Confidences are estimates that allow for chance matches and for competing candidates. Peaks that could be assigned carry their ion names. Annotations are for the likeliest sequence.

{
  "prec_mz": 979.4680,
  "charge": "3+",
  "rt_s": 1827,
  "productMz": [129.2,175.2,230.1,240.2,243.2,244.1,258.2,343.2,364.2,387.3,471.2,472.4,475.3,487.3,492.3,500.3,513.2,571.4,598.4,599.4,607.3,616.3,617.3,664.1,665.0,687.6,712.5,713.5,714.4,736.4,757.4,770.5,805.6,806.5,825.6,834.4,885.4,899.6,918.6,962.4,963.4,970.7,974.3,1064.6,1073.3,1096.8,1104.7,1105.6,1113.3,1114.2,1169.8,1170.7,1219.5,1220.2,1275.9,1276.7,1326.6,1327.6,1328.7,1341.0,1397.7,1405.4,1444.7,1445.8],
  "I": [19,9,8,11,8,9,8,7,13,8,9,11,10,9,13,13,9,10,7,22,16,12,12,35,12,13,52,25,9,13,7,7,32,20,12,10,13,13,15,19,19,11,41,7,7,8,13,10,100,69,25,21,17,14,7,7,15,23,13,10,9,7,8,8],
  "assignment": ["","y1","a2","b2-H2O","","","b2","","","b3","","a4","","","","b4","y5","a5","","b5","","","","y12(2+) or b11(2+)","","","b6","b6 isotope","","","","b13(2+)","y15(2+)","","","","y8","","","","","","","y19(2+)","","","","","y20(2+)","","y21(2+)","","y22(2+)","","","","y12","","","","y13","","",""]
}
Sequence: KEEIVIPFNKEPDAPENTENEGSGHR - 99%
Modified residues: none
Elemental formula: C125H194N36O46
Explained intensity: 43%
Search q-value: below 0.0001
Protein: Uncharacterized protein C9orf85 homolog (Q9CQ90)
Position in protein: 102-127

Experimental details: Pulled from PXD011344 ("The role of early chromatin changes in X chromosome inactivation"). The specimen is from Mus musculus. Conditions of this sample: strain: TX1072 female embryonic stem cell line or derived clone; material: embryonic stem cell nuclear extract; extract: anti-FLAG immunoprecipitation, on-bead digest. Proteins were cut into peptides with trypsin. Mass spectrometer: Orbitrap Fusion. Fragmentation method: HCD. Fragments were measured at unit resolution, so match them within 0.5 m/z.